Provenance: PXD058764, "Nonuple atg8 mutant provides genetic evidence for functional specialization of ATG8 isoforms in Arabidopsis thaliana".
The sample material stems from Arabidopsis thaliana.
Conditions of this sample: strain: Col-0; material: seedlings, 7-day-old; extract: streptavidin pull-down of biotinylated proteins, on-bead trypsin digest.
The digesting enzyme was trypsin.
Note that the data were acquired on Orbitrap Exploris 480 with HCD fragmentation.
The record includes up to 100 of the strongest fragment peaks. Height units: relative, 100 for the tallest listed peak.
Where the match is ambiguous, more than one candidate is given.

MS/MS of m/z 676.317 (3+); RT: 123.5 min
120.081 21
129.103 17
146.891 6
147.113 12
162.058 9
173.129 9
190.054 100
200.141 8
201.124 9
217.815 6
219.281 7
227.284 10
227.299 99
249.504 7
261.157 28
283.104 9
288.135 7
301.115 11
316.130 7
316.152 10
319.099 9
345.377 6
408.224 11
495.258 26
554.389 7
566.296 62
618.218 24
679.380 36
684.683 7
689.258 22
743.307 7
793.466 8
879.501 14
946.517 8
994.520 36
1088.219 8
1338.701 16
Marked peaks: 147.113 y1 +K, 261.157 y2 +N, 408.224 y3 +F, 495.258 y4 +S, 566.296 y5 +A, 679.380 y6 +I, 879.501 y8 +SL, 994.520 y9 +D, 1338.701 y13, 190.054 b1 +[Acetyl]-M[Oxidation], 319.099 b2 +E, 618.218 b5 +GNQ, 689.258 b6 +A, 129.103 y1-H2O, 162.058 a1, 173.129 int(SL-CO), 201.124 int(SL), 283.104 int(EGN-H2O), 301.115 int(EGN), 316.152 int(SLD), 120.081 immonium F
Leading candidate: [Acetyl]-M[Oxidation]EGNQAGSSLDSLIASFNK
Probability correct: 99%
PTMs: acetylation on the N-terminus and oxidation on M1 | Molecular formula: C84H135N23O33S | Calculated monoisotopic mass: 2025.9313 Da | Intensity explained: 70% | Backbone bonds with an ion: 12 of 18 | Neutral mass: 2025.929 Da